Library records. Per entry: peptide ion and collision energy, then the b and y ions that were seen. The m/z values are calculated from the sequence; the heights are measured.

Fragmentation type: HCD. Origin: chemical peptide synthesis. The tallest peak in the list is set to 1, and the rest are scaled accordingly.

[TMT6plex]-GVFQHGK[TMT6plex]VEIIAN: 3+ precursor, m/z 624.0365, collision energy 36
<peaks>
133.0608 0.467 y1
204.0979 0.267 y2
386.2601 0.333 b2
399.7266 0.467 b5^2
428.2374 0.333 b6^2
533.3285 0.533 b3
606.8663 0.267 b7^2
656.4005 0.133 b8^2
661.3871 1.000 b4
720.9218 0.933 b9^2
777.4639 0.400 b10^2
834.0059 0.133 b11^2
</peaks>

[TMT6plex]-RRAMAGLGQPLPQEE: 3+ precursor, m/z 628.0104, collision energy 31
<peaks>
148.0604 0.080 y1
277.1030 0.020 y2
405.1616 0.010 y3
502.2144 0.340 y4
521.8107 0.020 b8^2
585.8400 0.380 b9^2
634.3664 0.130 b10^2
690.9084 1.000 b11^2
744.4500 0.050 b4
803.4641 0.160 b13^2
867.9854 0.030 b14^2
</peaks>

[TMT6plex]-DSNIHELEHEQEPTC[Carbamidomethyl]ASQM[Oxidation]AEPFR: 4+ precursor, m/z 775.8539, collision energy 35
<peaks>
175.1190 0.280 y1
210.1237 0.020 y3^2
322.1874 0.050 y2
345.1971 0.130 b1
398.7112 0.240 b5^2
419.2401 1.000 y3
432.2292 0.060 b2
435.5526 0.090 b9^3
463.2325 0.500 b6^2
478.5668 0.090 b10^3
491.2266 0.030 y8^2
519.7745 0.160 b7^2
521.2530 0.230 b11^3
546.2721 0.430 b3
548.2827 0.210 y4
564.2672 0.300 b12^3
584.2958 0.490 b8^2
596.6181 0.160 b13^3
619.3198 0.490 y5
630.3007 0.060 b14^3
645.2771 0.010 y16^3
652.8253 0.420 b9^2
659.3562 0.580 b4
683.6442 0.010 b15^3
717.3466 0.630 b10^2
766.3552 0.300 y6
781.3759 0.610 b11^2
796.4151 0.240 b5
845.8972 0.900 b12^2
894.4138 0.150 y7
925.4577 0.330 b6
944.9474 0.060 b14^2
981.4459 0.170 y8
1024.9626 0.030 b15^2
1038.5417 0.220 b7
1052.4829 0.100 y9
1060.4812 0.030 b16^2
1167.5844 0.380 b8
1212.5135 0.060 y10
1304.6432 0.060 b9
1313.5613 0.020 y11
1410.6140 0.040 y12
1433.6858 0.040 b10
1561.7444 0.020 b11
1690.7870 0.040 b12
</peaks>

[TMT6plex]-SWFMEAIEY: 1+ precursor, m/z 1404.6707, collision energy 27
<peaks>
317.2022 0.050 b1
503.2816 0.110 b2
650.3500 0.220 b3
781.3904 0.260 b4
910.4330 0.630 b5
981.4702 1.000 b6
1088.4757 0.020 y8
1094.5542 0.980 b7
1223.5968 0.750 b8
</peaks>

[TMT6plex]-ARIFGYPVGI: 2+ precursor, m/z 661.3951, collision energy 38
<peaks>
132.1019 0.050 y1
189.1234 0.100 y2
288.1918 0.030 y3
301.2073 0.010 b1
385.2445 0.160 y4
387.7448 0.100 b5^2
457.3084 0.040 b2
469.2765 0.430 b6^2
517.8029 1.000 b7^2
548.3079 0.010 y5
567.3371 0.290 b8^2
570.3925 0.010 b3
595.8478 0.160 b9^2
717.4609 0.020 b4
774.4824 0.080 b5
937.5457 0.270 b6
1034.5985 0.010 b7
1133.6669 0.030 b8
1190.6884 0.020 b9
</peaks>

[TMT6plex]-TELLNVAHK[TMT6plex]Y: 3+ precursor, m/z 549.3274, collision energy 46
<peaks>
331.2179 0.110 b1
338.7026 0.060 y3^2
374.2212 0.010 y4^2
460.2605 0.880 b2
539.3391 0.480 y2
573.3445 1.000 b3
676.3979 0.190 y3
686.4286 0.520 b4
747.4351 0.100 y4
800.4716 0.520 b5
846.5035 0.010 y5
899.5400 0.070 b6
960.5464 0.010 y6
970.5771 0.020 b7
</peaks>

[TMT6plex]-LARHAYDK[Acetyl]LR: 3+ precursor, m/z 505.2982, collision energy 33
<peaks>
175.1190 0.650 y1
285.6999 0.400 b3^2
288.2030 0.060 y2
343.2543 0.080 b1
354.2293 0.050 b4^2
389.7479 0.050 b5^2
414.2914 0.080 b2
458.3085 0.610 y3
471.2796 0.080 b6^2
472.7511 0.180 y7^2
528.7930 1.000 b7^2
570.3925 0.100 b3
573.3355 0.150 y4
586.3202 0.040 y9^2
613.8458 0.340 b8^2
670.3878 0.190 b9^2
736.3988 0.250 y5
807.4359 0.250 y6
944.4948 0.120 y7
</peaks>

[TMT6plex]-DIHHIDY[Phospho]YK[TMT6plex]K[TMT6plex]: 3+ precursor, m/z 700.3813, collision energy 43
<peaks>
298.1737 0.010 b3^2
345.1971 1.000 b1
366.7032 0.060 b4^2
367.2704 0.020 y2^2
376.2757 0.310 y1
448.8021 0.020 y3^2
458.2812 0.500 b2
480.7587 0.060 b6^2
570.3170 0.060 y4^2
595.3401 0.570 b3
627.8304 0.040 y5^2
684.3724 0.060 y6^2
732.3990 0.150 b4
733.5336 0.040 y2
752.9019 0.040 y7^2
845.4831 0.050 b5
896.5970 0.030 y3
960.5101 0.060 b6
1139.6266 0.010 y4
1254.6536 0.010 y5
</peaks>

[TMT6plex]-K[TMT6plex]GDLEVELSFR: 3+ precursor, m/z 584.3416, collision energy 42
<peaks>
175.1190 0.830 y1
294.2177 0.070 b1^2
322.1874 0.090 y2
322.7284 0.030 b2^2
380.2419 1.000 b3^2
409.2194 0.090 y3
436.7839 0.140 b4^2
501.3052 0.740 b5^2
522.3035 0.260 y4
550.8394 0.250 b6^2
587.4281 0.040 b1
615.3607 0.410 b7^2
651.3461 0.080 y5
671.9028 0.040 b8^2
715.4188 0.030 b9^2
750.4145 0.140 y6
759.4765 0.060 b3
879.4570 0.050 y7
992.5411 0.170 y8
1001.6031 0.050 b5
1100.6716 0.020 b6
1164.5895 0.050 y10
1229.7142 0.020 b7
</peaks>

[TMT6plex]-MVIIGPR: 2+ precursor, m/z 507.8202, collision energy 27
<peaks>
175.1190 0.763 y1
272.1717 0.184 y2
329.1932 0.342 y3
361.2107 0.684 b1
442.2773 0.290 y4
460.2791 0.816 b2
555.3613 0.316 y5
573.3632 1.000 b3
654.4297 0.500 y6
686.4473 0.921 b4
743.4687 0.710 b5
840.5215 0.053 b6
</peaks>

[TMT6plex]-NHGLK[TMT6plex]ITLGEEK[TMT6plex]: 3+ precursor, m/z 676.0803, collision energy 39
<peaks>
344.2131 0.900 b1
376.2757 1.000 y1
481.2720 0.490 b2
504.8214 0.900 b5^2
505.3183 0.760 y2
538.2935 0.320 b3
611.8873 0.390 b7^2
634.3609 0.230 y3
651.3776 0.310 b4
668.4293 0.310 b8^2
688.4317 0.230 y8^2
691.3824 0.860 y4
696.9400 0.160 b9^2
761.4613 0.160 b10^2
773.4844 0.460 y10^2
804.4664 0.290 y5
825.9826 0.120 b11^2
842.0139 0.370 y11^2
905.5141 0.550 y6
</peaks>